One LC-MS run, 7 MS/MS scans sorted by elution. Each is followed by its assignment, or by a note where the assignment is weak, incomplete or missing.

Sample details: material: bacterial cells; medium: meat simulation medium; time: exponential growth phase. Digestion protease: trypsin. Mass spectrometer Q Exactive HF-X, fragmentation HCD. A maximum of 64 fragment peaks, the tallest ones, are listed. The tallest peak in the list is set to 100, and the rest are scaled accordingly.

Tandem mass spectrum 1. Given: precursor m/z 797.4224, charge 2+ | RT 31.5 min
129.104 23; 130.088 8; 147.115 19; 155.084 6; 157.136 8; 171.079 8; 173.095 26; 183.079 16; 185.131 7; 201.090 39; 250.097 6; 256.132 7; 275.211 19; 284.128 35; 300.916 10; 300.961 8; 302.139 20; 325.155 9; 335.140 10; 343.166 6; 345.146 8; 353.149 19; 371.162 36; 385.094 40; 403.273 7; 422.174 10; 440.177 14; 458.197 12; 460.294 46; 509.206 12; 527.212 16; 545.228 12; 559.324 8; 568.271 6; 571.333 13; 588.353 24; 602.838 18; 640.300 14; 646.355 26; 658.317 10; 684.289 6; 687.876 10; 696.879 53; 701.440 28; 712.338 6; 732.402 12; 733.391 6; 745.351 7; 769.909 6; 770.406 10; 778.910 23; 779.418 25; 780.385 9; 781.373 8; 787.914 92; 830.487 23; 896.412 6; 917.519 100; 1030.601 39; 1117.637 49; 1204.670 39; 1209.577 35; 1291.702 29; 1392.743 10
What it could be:
#1 EATSSSLSELQGQKK at M+1 (very strong, 99%)
Theoretical neutral mass: 1591.8053 Da
Measured neutral mass: 1592.830 Da (M+1 peak)
Labelled peaks: y_1 147.115; y_2 275.211; y_3 403.273; y_4 460.294; y_5 588.353; y_6 701.440; y_7 830.487; y_8 917.519; y_9 1030.601; y_10 1117.637; y_10 2+ 559.324; y_11 1204.670; y_11 2+ 602.838; y_12 1291.702; y_12 2+ 646.355; y_13 1392.743; y_13 2+ 696.879; y_14 2+ 732.402; b_2 201.090; b_3 302.139; y_1-H2O 129.104; y_1-NH3 130.088; y_5-NH3 571.333; y_13-H2O 2+ 687.876; b_2-H2O 183.079; b_3-H2O 284.128; b_4-H2O 371.162; b_5-H2O 458.197; b_6-H2O 545.228; b_7-H2O 658.317; b_8-H2O 745.351; a_2 173.095; precursor-H2O 2+ 787.914

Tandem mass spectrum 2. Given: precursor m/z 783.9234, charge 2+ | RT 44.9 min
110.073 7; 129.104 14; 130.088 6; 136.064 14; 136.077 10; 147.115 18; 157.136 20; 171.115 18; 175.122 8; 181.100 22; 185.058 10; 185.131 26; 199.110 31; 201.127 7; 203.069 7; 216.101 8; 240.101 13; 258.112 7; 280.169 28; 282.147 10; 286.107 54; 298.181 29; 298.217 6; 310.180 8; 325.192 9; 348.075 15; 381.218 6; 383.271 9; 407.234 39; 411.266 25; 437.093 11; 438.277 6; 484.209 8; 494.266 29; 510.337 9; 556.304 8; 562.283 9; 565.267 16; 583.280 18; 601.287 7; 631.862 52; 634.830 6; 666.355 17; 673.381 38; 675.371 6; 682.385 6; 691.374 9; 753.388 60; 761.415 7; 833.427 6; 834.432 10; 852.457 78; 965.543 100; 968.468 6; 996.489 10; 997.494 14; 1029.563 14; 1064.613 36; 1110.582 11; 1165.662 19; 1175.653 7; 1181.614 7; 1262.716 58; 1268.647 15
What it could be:
#1 DSTPTVIVSTASPYK at M+1 (very strong, 99%)
Theoretical neutral mass: 1564.7985 Da
Measured neutral mass: 1565.832 Da (M+1 peak)
Labelled peaks: y_1 147.115; y_2 310.180; y_3 407.234; y_4 494.266; y_6 666.355; y_7 753.388; y_8 852.457; y_9 965.543; y_10 1064.613; y_11 1165.662; y_12 1262.716; y_12 2+ 631.862; y_13 2+ 682.385; b_2 203.069; b_6 601.287; y_1-H2O 129.104; y_1-NH3 130.088; y_13-H2O 2+ 673.381; b_2-H2O 185.058; b_3-H2O 286.107; b_5-H2O 484.209; b_6-H2O 583.280; internal-TP-CO 171.115; internal-TP-H2O 181.100; internal-TP 199.110; internal-TV 201.127; internal-PTV-H2O 280.169; internal-PTV 298.181; internal-PTVI 411.266; internal-PTVIV 510.337; imm(Y) 136.077

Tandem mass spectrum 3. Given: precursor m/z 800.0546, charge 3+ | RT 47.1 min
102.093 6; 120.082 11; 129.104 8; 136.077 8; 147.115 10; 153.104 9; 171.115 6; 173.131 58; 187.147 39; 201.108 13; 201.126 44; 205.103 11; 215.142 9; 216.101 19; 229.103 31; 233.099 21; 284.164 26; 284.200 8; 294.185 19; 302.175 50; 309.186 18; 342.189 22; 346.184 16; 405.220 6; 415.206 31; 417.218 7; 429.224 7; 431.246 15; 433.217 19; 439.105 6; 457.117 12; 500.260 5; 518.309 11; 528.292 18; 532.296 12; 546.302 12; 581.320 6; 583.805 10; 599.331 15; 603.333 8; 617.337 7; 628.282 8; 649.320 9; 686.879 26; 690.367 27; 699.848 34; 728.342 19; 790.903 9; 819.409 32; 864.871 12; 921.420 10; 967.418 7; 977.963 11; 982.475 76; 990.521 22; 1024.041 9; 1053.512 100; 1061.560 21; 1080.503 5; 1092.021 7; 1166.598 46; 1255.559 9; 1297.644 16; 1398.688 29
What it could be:
#1 TIPMIITNEEPNEHYM[Oxidation]TYGK at M+1 (strong, 90%)
Theoretical neutral mass: 2396.1028 Da
Measured neutral mass: 2397.142 Da (M+1 peak)
Labelled peaks: y_1 147.115; y_10 1255.559; y_10 2+ 628.282; y_14 2+ 864.871; y_15 2+ 921.420; y_16 2+ 977.963; y_18 3+ 728.342; b_2 215.142; y_1-H2O 129.104; b_3-H2O 294.185; a_2 187.147; a_3 284.200; imm(Y) 136.077

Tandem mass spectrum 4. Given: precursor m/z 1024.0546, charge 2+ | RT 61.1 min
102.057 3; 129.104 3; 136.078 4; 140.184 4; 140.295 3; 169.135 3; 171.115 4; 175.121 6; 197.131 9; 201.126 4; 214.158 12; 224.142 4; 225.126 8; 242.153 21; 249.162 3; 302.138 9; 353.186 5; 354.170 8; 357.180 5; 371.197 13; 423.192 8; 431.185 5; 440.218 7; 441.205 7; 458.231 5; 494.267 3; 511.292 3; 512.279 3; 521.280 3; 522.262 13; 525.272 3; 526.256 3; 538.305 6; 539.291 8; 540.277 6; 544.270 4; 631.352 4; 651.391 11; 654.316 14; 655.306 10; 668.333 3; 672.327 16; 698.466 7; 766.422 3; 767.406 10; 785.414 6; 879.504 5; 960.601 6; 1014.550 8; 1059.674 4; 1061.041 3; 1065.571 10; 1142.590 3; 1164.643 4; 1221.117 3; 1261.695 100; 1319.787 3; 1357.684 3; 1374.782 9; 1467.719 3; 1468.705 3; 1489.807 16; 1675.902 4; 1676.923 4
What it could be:
#1 QLESVDIPVGELDISLYR at M+1 (very strong, 99%)
Theoretical neutral mass: 2045.0681 Da
Measured neutral mass: 2046.095 Da (M+1 peak)
Labelled peaks: y_1 175.121; y_4 538.305; y_5 651.391; y_6 766.422; y_7 879.504; y_9 1065.571; y_10 1164.643; y_11 1261.695; y_11 2+ 631.352; y_12 1374.782; y_13 1489.807; y_15 1675.902; b_2 242.153; b_3 371.197; b_4 458.231; b_6 672.327; b_7 785.414; y_4-NH3 521.280; b_2-H2O 224.142; b_2-NH3 225.126; b_3-H2O 353.186; b_3-NH3 354.170; b_4-H2O 440.218; b_4-NH3 441.205; b_5-H2O 539.291; b_5-NH3 540.277; b_6-H2O 654.316; b_6-NH3 655.306; b_7-H2O 767.406; a_2 214.158; precursor-H2O 2+ 1014.550; internal-PV-CO 169.135; internal-PV 197.131; internal-IS 201.126; internal-SVD 302.138; internal-ESVD 431.185; imm(E) 102.057; imm(Y) 136.078

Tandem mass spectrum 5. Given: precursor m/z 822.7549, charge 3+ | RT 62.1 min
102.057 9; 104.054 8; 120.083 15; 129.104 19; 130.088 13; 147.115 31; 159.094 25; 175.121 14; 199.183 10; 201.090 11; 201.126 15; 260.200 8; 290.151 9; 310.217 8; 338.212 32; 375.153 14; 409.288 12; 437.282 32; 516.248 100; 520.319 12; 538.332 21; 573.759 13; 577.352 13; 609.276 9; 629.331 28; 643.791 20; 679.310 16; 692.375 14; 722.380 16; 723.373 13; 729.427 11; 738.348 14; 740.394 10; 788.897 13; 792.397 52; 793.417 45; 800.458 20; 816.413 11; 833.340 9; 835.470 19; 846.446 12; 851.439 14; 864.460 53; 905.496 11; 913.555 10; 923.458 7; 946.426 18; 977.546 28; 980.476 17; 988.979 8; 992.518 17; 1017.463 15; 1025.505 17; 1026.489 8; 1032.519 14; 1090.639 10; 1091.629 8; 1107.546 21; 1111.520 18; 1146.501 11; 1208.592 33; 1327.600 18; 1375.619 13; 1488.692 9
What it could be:
#1 DKIDDMDIAEASALLATDGM[Oxidation]LIK at M+1 (very strong, 99%)
Theoretical neutral mass: 2464.2077 Da
Measured neutral mass: 2465.243 Da (M+1 peak)
Labelled peaks: y_1 147.115; y_2 260.200; y_4 520.319; y_5 577.352; y_6 692.375; y_7 793.417; y_8 864.460; y_9 977.546; y_10 1090.639; b_7 833.340; b_8 946.426; b_9 1017.463; b_10 1146.501; b_10 2+ 573.759; b_11 2+ 609.276; b_13 1375.619; b_14 1488.692; y_1-H2O 129.104; y_1-NH3 130.088; y_8-CH4SO 800.458; y_8-H2O 846.446; y_19-NH3 2+ 988.979; b_12-H2O 2+ 643.791; b_13-H2O 2+ 679.310; b_15-H2O 2+ 792.397; precursor-H2O 3+ 816.413; imm(E) 102.057; imm(M) 104.054

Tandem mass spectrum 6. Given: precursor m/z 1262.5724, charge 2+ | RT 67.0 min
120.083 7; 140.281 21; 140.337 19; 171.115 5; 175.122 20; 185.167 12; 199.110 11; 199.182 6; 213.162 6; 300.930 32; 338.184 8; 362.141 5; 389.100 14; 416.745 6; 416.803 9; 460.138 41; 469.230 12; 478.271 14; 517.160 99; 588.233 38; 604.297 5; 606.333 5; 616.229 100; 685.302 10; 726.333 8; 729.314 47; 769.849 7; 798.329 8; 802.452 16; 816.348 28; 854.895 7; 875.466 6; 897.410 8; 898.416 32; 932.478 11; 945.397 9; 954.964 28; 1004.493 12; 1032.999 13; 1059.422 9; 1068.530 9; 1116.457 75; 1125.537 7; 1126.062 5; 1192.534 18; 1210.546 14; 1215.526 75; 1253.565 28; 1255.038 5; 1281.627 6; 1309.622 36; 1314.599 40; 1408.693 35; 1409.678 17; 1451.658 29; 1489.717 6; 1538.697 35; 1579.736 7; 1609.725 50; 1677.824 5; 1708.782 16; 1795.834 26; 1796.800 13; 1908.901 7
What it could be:
#1 C[Pyro-carbamidomethyl]MGGAGVISVASHVVGNEMSEMYR (moderate, 70%)
Measured neutral mass: 2523.130 Da
Labelled peaks: y_1 175.122; y_2 338.184; y_3 469.230; y_5 685.302; y_7 945.397; y_8 1059.422; y_9 1116.457; y_10 1215.526; y_11 1314.599; y_12 1451.658; y_12 2+ 726.333; y_13 1538.697; y_13 2+ 769.849; y_14 1609.725; y_16 1795.834; y_16 2+ 898.416; y_17 1908.901; y_17 2+ 954.964; y_18 2+ 1004.493; y_19 2+ 1032.999; y_20 2+ 1068.530; y_22 2+ 1125.537; b_4 389.100; b_5 460.138; b_6 517.160; b_7 616.229; b_8 729.314; b_9 816.348; b_13 1210.546; b_14 1309.622; b_15 1408.693; b_17 1579.736; b_18 1708.782; b_18 2+ 854.895; b_9-H2O 798.329; b_10-H2O 897.410; b_13-H2O 1192.534; a_7 588.233; a_14 1281.627; precursor-H2O 2+ 1253.565; internal-VA 171.115; internal-VI-CO 185.167; internal-VI 213.162

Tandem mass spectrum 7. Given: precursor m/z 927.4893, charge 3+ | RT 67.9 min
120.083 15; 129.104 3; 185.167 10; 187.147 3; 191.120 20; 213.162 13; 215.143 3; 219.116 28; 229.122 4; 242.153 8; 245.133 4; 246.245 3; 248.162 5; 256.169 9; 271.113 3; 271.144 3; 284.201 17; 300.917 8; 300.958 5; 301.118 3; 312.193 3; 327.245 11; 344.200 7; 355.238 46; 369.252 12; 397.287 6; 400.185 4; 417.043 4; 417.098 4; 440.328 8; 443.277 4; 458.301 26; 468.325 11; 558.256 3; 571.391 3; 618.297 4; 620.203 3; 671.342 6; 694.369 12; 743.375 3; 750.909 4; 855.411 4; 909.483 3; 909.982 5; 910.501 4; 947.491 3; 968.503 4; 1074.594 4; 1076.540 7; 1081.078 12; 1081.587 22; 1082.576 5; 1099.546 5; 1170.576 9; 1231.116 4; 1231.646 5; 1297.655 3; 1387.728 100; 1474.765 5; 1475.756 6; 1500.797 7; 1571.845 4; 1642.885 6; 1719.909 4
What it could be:
#1 AFVGNEPFVVMLGDDLMEDKIPLTK at M+2 (strong, 90%)
Theoretical neutral mass: 2777.4020 Da
Measured neutral mass: 2779.446 Da (M+2 peak)
Labelled peaks: y_2 248.162; y_4 458.301; y_5 571.391; y_9 1074.594; y_13 1474.765; y_16 2+ 909.483; y_19 2+ 1081.078; y_22 2+ 1231.116; b_2 219.116; b_6 618.297; y_1-H2O 129.104; a_2 191.120; internal-VGN 271.144; internal-GNE 301.118; internal-PLT 312.193; internal-PFV 344.200; internal-VGNE 400.185; internal-VVML 443.277; imm(F) 120.083; y_16 2+ 13C 909.982; y_19 2+ 13C 1081.587; y_13 13C 1475.756